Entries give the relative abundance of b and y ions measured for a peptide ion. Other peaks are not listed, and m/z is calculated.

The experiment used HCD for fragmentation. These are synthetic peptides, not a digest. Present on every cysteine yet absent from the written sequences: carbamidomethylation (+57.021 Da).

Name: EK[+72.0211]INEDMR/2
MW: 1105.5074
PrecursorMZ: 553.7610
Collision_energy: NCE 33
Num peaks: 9
175.119 100 y(1)
279.150 2 b(4)++
306.159 43 y(2)
330.166 22 b(2)
389.182 11 y(6)++
421.186 10 y(3)
550.229 7 y(4)
664.272 54 y(5)
777.356 58 y(6)

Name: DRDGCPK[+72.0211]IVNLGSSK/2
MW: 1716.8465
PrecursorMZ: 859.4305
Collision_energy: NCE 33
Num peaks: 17
147.113 44 y(1)
234.145 72 y(2)
272.135 10 b(2)
321.177 50 y(3)
378.198 100 y(4)
387.162 35 b(3)
444.184 16 b(4)
491.282 62 y(5)
557.827 7 y(10)++
605.325 79 y(6)
699.346 40 b(12)++
704.394 61 y(7)
817.478 23 y(8)
1017.594 5 y(9)
1114.647 28 y(10)
1331.699 4 y(12)
1397.684 36 b(12)

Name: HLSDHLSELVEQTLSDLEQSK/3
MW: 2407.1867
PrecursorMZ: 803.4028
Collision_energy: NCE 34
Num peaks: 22
147.113 34 y(1)
181.605 11 y(3)++
234.145 16 y(2)
251.150 34 b(2)
362.203 21 y(3)
395.696 12 b(7)++
460.217 100 b(8)++
491.246 12 y(4)
516.759 83 b(9)++
566.293 31 b(10)++
590.268 32 b(5)
604.330 30 y(5)
630.815 22 b(11)++
703.352 27 b(6)
806.389 48 y(7)
919.473 44 y(8)
1020.521 40 y(9)
1032.511 27 b(9)
1079.529 12 y(19)++
1131.579 41 b(10)
1260.622 26 b(11)
1277.622 24 y(11)

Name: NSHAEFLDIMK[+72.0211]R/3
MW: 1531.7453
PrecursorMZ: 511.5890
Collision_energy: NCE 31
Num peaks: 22
175.119 28 y(1)
202.082 1 b(2)
253.641 4 y(3)++
270.114 2 b(5)++
310.183 12 y(4)++
339.141 13 b(3)
367.697 1 y(5)++
375.235 32 y(2)
400.190 3 b(7)++
410.178 15 b(4)
457.704 2 b(8)++
497.773 1 y(7)++
506.276 100 y(3)
539.221 33 b(5)
619.360 50 y(4)
686.289 49 b(6)
734.387 77 y(5)
799.373 7 b(7)
847.471 5 y(6)
914.400 29 b(8)
994.539 1 y(7)
1027.484 1 b(9)

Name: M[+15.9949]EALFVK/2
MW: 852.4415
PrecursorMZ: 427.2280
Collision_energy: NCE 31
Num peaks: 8
147.113 100 y(1)
246.181 42 y(2)
348.122 49 b(3)
393.250 52 y(3)
461.206 40 b(4)
506.334 35 y(4)
608.275 18 b(5)
707.343 6 b(6)

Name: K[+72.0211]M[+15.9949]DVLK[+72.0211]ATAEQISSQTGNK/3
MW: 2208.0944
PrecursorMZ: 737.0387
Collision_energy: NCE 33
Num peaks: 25
147.113 78 y(1)
261.156 14 y(2)
318.177 18 y(3)
348.159 9 b(2)
419.225 24 y(4)
438.231 34 b(6)++
463.186 14 b(3)
473.749 19 b(7)++
524.273 15 b(8)++
547.283 8 y(5)
562.254 26 b(4)
634.315 25 y(6)
675.338 40 b(5)
721.348 99 y(7)
834.432 49 y(8)
875.454 20 b(6)
931.479 9 y(17)++
946.469 16 b(16)++
946.491 16 b(7)
962.490 19 y(9)
1047.539 10 b(8)
1091.533 100 y(10)
1118.576 8 b(9)
1162.570 11 y(11)
1247.619 8 b(10)

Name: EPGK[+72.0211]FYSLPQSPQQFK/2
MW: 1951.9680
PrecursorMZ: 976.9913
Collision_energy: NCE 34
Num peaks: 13
147.113 25 y(1)
227.103 6 b(2)
294.181 5 y(2)
422.240 7 y(3)
480.251 5 y(8)++
631.309 4 b(5)
647.351 45 y(5)
734.383 25 y(6)
959.495 100 y(8)
1072.579 10 y(9)
1159.611 21 y(10)
1322.674 17 y(11)
1469.742 10 y(12)

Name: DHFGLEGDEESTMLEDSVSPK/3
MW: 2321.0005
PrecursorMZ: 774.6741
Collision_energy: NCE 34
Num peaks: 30
127.050 2 b(2)++
147.113 24 y(1)
244.166 69 y(2)
253.093 37 b(2)
331.198 80 y(3)
400.162 23 b(3)
430.266 7 y(4)
436.183 5 b(8)++
437.729 2 y(8)++
457.183 17 b(4)
500.704 4 b(9)++
517.298 29 y(5)
565.225 7 b(10)++
570.267 33 b(5)
632.325 40 y(6)
699.310 39 b(6)
756.331 16 b(7)
761.368 87 y(7)
871.358 53 b(8)
874.452 100 y(8)
1000.401 51 b(9)
1005.492 42 y(9)
1106.540 20 y(10)
1129.443 35 b(10)
1193.572 18 y(11)
1216.475 8 b(11)
1317.523 11 b(12)
1322.614 3 y(12)
1448.563 11 b(13)
1561.647 2 b(14)